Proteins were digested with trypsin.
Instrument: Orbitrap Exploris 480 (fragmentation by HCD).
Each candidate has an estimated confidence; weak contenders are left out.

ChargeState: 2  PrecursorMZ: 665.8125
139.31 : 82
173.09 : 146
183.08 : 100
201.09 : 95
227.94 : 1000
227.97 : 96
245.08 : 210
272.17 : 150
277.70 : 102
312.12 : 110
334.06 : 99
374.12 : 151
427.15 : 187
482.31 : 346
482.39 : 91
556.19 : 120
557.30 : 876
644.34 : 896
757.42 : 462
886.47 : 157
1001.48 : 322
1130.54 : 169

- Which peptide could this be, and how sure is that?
  EAEDELSPSTPR [firm, 99%]

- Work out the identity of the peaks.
  y2 +PR at 272.17, y5 +PST at 557.30, y6 +S at 644.34, y7 +L at 757.42, y8 +E at 886.47, y9 +D at 1001.48, y10 +E at 1130.54, b2 +EA at 201.09, b2-H2O at 183.08, b3-H2O at 312.12, b4-H2O at 427.15, b5-H2O at 556.19, a2 at 173.09, internal ED at 245.08

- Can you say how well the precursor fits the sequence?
  m/z (calc) = 665.8097; error = +4.2 ppm.